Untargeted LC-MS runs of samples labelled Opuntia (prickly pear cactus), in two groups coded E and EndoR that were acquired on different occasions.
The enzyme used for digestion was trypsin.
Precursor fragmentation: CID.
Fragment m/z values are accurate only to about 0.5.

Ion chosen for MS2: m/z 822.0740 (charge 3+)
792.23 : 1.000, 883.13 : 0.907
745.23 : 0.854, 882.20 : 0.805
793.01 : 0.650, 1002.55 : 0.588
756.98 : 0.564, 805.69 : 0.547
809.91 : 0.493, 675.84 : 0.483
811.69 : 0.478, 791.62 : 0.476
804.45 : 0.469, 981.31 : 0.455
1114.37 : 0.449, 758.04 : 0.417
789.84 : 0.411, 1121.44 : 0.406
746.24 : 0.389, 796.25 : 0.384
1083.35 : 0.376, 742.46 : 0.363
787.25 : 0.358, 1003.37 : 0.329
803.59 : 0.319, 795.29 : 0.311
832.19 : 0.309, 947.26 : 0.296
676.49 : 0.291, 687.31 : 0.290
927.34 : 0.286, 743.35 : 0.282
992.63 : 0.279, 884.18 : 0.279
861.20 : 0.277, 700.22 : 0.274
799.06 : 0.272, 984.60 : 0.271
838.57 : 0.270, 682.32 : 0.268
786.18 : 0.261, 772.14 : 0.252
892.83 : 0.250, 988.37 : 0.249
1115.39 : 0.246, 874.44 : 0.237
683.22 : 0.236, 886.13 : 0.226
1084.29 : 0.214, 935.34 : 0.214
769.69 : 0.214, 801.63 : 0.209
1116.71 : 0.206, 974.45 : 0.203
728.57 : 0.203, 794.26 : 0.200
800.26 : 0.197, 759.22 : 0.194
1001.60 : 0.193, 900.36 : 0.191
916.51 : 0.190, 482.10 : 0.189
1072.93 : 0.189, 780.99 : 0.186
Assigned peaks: 882.20 (y7); 981.31 (y8); 675.84 (y12^2); 789.84 (y14^2); 883.13 (y16^2); 700.22 (b7); 787.25 (b8); 886.13 (b9); 1114.37 (b11); 742.46 (b15^2); 792.23 (b16^2); 1115.39 (b11 13C)
Sequence: LGPGMMISVDLPSGQVYENTEVK
Confidence: highly likely
Other contenders: -
Calculated monoisotopic mass: 2463.2025 Da
Precursor error: -1.0 ppm
Bonds covered: 6 of 22
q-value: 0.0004
Residues the ladder does not order: L1-I7, D10-L11, P12-Q15, Y17-K23